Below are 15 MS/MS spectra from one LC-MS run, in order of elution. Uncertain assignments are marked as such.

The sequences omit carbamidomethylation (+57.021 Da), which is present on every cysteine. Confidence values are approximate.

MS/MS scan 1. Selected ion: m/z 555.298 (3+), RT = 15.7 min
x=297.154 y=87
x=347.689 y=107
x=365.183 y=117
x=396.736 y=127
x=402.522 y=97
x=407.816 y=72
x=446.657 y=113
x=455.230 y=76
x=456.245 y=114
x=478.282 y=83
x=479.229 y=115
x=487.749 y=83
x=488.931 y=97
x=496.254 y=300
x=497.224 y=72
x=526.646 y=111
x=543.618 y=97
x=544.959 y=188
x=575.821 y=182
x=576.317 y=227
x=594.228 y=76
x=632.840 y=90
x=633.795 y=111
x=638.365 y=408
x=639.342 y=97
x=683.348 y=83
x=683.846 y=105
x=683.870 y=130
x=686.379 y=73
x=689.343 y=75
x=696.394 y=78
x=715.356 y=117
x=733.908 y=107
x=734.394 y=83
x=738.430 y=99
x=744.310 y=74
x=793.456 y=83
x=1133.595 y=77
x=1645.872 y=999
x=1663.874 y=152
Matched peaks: y5 at 638.365 | y10^2 at 575.821 | y11^2 at 632.840 | y12^2 at 683.348 | y13^3 at 488.931 | y10-NH3 at 1133.595 | b5-H2O at 496.254 | precursor at 1663.874 | y12^2 13C at 683.846
Assignment: QAVTNPTNTVYATKR, 0.90
Modifications: none
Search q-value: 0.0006

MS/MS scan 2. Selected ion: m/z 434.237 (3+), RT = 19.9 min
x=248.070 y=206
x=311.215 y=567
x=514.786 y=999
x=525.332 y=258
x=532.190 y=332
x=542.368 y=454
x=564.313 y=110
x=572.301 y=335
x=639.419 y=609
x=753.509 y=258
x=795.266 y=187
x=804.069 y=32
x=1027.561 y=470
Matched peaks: y5 at 542.368 | y6 at 639.419 | y9 at 1027.561 | y5-NH3 at 525.332
Assignment: SSVCDIPPKGLK, 0.90
Modifications: only the fixed ones
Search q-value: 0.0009

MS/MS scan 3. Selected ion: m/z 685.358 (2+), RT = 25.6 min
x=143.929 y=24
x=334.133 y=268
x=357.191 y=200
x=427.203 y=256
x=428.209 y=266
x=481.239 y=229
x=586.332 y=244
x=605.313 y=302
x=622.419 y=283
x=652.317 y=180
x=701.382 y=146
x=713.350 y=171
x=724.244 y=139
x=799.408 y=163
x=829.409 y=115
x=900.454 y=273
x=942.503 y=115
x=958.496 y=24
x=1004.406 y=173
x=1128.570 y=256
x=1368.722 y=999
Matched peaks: y6 at 586.332 | y8 at 829.409 | y9 at 942.503 | y11 at 1128.570 | b4 at 428.209
Assignment: LQDALDQGLSGPR, 0.90
Modifications: none
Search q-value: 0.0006

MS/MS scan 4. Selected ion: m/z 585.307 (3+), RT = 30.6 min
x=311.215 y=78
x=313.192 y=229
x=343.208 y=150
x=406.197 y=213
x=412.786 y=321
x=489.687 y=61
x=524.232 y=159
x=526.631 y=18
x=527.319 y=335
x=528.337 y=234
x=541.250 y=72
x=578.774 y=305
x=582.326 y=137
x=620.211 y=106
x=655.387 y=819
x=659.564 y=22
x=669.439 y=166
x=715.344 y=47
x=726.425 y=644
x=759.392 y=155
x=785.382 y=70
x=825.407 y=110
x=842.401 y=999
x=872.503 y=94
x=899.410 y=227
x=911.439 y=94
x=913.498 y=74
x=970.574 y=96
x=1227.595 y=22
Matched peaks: y3 at 343.208 | y7 at 655.387 | y8 at 726.425 | b7 at 785.382 | b8 at 842.401 | b11^2 at 578.774 | b12 at 1227.595 | b10-H2O^2 at 541.250
Assignment: RVEAEEAGWAGALAAPR, 0.90
Modifications: none
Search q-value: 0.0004

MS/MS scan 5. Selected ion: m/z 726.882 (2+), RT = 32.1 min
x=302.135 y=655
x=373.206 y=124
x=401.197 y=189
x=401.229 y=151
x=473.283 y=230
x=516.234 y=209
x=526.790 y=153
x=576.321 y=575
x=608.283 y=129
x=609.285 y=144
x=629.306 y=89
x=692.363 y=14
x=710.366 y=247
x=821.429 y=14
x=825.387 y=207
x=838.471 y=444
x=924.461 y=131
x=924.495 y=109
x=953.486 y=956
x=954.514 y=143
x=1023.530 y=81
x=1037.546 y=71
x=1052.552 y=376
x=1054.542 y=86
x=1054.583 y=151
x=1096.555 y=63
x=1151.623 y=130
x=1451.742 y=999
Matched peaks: y6 at 838.471 | y7 at 953.486 | y8 at 1052.552 | y8^2 at 526.790 | y9 at 1151.623 | y9^2 at 576.321 | b3 at 302.135 | b4 at 401.197 | y4-NH3 at 609.285 | y6-NH3 at 821.429 | b7-H2O at 710.366 | a4 at 373.206
Assignment: SDVVVDLVCYRK, 0.90
Modifications: only the fixed ones
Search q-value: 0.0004

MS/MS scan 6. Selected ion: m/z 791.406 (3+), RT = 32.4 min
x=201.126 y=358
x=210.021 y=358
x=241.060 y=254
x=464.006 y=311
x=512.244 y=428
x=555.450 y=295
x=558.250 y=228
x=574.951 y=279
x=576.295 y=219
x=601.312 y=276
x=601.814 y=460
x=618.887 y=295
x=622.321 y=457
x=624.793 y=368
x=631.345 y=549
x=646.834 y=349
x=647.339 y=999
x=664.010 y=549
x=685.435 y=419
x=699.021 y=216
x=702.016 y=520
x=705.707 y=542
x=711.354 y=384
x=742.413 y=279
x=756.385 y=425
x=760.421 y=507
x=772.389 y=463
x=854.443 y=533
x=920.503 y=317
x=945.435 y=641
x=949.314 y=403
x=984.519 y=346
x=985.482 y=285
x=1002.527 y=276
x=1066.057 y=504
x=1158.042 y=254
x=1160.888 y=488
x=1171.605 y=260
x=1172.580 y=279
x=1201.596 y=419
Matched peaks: y6 at 576.295 | y7 at 647.339 | y8 at 760.421 | y10 at 1002.527 | y12 at 1201.596 | y12^2 at 601.312 | b8 at 945.435 | b10 at 1171.605 | y8-H2O at 742.413 | y10-H2O at 984.519 | y10-NH3 at 985.482 | b15-H2O^2 at 854.443 | a2 at 201.126
Assignment: DLESTRDQLLAQNQLAEASAAK, 0.90
Modifications: none
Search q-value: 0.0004

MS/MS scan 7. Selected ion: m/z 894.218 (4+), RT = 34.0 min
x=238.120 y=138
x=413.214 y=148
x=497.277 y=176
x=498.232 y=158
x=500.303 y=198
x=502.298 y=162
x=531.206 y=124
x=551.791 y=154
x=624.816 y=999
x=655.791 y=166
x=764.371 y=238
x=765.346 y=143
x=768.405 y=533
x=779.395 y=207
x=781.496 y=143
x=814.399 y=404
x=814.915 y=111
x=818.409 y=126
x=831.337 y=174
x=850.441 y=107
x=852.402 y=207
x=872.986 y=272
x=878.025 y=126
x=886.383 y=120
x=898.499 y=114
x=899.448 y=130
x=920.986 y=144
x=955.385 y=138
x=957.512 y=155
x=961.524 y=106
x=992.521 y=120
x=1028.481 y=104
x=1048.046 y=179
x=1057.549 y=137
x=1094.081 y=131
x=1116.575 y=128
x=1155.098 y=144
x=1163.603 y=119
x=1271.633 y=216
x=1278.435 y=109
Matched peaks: y8 at 768.405 | y13^2 at 624.816 | y28^2 at 1271.633 | b9 at 961.524 | b17^2 at 850.441 | b21^2 at 992.521 | b25^2 at 1163.603 | b23-NH3^2 at 1048.046 | b25-NH3^2 at 1155.098 | internal-PQSGQ at 498.232
Assignment: LTPEQAHALALGPQSGQAAAAAGITPPASQGPAEAAPR, 0.60

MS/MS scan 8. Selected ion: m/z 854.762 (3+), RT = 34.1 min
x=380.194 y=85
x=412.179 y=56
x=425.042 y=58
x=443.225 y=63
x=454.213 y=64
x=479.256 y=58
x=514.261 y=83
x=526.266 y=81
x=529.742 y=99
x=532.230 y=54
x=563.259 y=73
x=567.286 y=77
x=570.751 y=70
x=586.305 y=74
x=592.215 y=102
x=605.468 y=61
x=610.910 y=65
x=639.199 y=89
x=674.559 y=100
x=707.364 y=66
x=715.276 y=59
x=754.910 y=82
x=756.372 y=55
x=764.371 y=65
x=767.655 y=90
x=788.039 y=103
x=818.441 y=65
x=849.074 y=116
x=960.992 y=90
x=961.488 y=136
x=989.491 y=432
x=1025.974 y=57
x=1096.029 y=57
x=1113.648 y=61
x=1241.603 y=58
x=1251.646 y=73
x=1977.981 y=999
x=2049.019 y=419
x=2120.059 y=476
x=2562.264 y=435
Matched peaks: y12 at 1251.646 | y21^2 at 960.992 | y22 at 1977.981 | y22^2 at 989.491 | y23 at 2049.019 | y24 at 2120.059 | b6 at 443.225 | b7 at 514.261 | b11 at 756.372 | b8-H2O at 567.286 | precursor-NH3^3 at 849.074 | precursor at 2562.264 | y21^2 13C at 961.488
Assignment: SLGGGAAAGGGGDAGLAAAQHDAVAAAELR, 0.60

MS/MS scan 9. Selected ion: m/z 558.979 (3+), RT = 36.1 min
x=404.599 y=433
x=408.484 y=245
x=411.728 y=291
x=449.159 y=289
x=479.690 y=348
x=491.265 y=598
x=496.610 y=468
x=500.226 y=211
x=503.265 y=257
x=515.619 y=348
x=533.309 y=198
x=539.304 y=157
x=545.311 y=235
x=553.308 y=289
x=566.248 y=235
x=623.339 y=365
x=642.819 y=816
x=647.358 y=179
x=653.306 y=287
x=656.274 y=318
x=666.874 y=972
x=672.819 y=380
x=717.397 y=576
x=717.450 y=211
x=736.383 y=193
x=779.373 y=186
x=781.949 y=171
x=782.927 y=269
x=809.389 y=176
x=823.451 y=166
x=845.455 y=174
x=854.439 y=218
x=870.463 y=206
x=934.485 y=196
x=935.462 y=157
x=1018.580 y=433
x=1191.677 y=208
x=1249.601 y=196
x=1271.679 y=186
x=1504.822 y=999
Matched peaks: y6 at 717.450 | y9 at 1018.580 | y10^2 at 545.311 | y13^2 at 666.874 | y14^2 at 717.397 | y15 at 1504.822 | precursor-NH3^3 at 553.308
Assignment: LGATAATADSVKELLSK, 0.90
Modifications: none
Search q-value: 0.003

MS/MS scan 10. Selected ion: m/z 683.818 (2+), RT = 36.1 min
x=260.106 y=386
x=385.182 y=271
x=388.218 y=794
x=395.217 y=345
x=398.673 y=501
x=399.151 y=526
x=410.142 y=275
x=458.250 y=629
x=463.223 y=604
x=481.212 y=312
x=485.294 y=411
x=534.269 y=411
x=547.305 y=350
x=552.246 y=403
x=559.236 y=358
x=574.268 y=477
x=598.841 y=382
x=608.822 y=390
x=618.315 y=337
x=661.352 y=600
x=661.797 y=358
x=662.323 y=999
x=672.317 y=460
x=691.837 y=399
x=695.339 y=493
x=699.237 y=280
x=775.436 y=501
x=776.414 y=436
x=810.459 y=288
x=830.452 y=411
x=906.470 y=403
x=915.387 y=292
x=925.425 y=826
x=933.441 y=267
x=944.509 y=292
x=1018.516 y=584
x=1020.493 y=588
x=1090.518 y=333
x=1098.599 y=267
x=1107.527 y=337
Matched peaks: y4 at 534.269 | y5 at 662.323 | y8 at 1020.493 | y9 at 1107.527 | b3 at 260.106
Assignment: MGASNMLQVMER, 0.90
Modifications: none
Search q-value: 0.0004

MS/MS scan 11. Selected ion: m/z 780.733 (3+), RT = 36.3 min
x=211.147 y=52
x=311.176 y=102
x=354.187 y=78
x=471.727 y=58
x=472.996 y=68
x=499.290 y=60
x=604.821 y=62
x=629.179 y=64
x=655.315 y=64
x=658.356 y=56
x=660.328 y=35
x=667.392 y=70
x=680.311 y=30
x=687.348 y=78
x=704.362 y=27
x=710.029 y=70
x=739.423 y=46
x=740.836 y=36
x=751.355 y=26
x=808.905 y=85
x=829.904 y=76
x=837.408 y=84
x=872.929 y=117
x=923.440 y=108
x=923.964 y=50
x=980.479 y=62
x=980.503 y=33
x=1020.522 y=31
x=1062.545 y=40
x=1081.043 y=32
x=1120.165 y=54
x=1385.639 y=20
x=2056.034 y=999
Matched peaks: y13^2 at 808.905 | y14^2 at 837.408 | y15^2 at 872.929 | y18 at 2056.034
Assignment: AAAAPLTAGVPASDREQWLMER, 0.60

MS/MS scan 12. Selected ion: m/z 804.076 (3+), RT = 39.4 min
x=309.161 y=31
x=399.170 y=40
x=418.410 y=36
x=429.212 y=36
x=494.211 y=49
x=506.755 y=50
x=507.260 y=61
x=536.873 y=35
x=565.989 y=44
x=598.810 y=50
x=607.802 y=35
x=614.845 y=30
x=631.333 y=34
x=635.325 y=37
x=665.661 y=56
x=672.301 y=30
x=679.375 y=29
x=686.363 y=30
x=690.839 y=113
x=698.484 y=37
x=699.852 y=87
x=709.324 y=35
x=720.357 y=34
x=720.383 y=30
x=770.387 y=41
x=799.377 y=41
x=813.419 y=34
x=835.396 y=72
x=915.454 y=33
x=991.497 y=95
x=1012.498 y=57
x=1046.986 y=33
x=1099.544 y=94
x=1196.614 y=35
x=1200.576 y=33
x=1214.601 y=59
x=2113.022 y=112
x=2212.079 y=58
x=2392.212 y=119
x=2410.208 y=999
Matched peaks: y7 at 915.454 | y8 at 1012.498 | y8^2 at 506.755 | y9 at 1099.544 | y10 at 1196.614 | y10^2 at 598.810 | y12^2 at 720.357 | y14^2 at 835.396 | y17^2 at 991.497 | y18 at 2113.022 | y19 at 2212.079 | y20^3 at 770.387 | b4 at 429.212 | b11 at 1214.601 | b11^2 at 607.802 | b13^2 at 699.852 | b13-H2O^2 at 690.839 | y8^2 13C at 507.260
Assignment: TPVMAQLETKDPSPESFIYTR, 0.90
Modifications: none
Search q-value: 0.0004

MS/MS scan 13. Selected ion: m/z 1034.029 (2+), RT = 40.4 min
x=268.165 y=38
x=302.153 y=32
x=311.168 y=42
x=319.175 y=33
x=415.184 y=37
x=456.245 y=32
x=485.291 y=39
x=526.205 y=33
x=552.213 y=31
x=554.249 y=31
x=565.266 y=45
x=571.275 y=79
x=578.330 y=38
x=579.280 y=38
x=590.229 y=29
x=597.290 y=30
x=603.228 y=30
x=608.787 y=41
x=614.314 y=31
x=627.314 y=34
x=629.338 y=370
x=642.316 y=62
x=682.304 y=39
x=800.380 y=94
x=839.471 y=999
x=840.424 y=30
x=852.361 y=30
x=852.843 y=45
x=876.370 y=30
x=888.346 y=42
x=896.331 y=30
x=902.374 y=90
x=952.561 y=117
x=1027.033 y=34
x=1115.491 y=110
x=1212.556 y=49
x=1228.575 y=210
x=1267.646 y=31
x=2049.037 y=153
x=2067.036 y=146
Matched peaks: y3 at 319.175 | y6 at 629.338 | y8 at 839.471 | y9 at 952.561 | b4 at 456.245 | b5 at 571.275 | b6 at 642.316 | b8 at 800.380 | b11 at 1115.491 | b12 at 1228.575 | b5-NH3 at 554.249 | b7-NH3 at 682.304 | a6 at 614.314 | precursor at 2067.036 | internal-VEDA at 415.184
Assignment: NLVEDAGTEDAIPLPNVSGR, 0.90
Modifications: none
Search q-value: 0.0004

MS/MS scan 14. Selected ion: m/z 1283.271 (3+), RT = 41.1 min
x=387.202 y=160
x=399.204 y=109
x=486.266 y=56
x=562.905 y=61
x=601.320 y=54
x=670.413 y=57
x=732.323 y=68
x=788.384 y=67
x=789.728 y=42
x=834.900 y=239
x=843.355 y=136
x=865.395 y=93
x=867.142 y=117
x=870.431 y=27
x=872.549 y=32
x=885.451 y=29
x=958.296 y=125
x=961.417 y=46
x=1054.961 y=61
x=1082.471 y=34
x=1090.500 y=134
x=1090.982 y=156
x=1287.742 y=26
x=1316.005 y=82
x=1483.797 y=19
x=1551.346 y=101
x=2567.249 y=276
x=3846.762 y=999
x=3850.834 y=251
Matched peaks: y3 at 387.202 | y4 at 486.266 | y7 at 885.451 | y14^2 at 834.900 | y15^2 at 870.431 | b21^2 at 1054.961 | b22^2 at 1090.500 | b7-NH3 at 732.323
Assignment: ANEGTLYEDGTSGADKADDVVAPGTTYTYVWNVPDR, 0.60

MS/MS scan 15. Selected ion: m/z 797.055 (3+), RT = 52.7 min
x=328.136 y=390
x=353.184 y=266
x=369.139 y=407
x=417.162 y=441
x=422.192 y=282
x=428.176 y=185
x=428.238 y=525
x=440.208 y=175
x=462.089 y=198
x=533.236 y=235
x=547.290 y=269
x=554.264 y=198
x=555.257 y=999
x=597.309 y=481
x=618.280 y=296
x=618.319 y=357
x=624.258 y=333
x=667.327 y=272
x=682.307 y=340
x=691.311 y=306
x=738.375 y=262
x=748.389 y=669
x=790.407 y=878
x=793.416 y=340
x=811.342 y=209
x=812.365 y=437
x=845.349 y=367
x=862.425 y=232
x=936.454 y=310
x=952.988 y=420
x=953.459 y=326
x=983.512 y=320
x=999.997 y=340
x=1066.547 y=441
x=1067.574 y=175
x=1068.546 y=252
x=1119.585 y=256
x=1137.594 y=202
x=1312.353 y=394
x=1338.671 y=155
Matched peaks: y5 at 547.290 | y6 at 618.319 | y8 at 790.407 | y9 at 953.459 | y10 at 1066.547 | y11 at 1137.594 | b4 at 440.208 | b5 at 554.264 | b7 at 738.375 | y9-NH3 at 936.454 | y11-H2O at 1119.585
Assignment: (-17.03)-QQSINLAQGEAEALYATAEATAR, 0.90
Modifications: cyclisation to pyroglutamate on the N-terminus
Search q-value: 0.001

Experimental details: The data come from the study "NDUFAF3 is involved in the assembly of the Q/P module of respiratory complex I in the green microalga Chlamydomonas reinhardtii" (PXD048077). The sample analysed here came from Chlamydomonas reinhardtii. Experimental condition: material: purified mitochondria; extract: immunoprecipitation eluate. The peptides come from proteins digested with trypsin. The measurements were made on Q Exactive.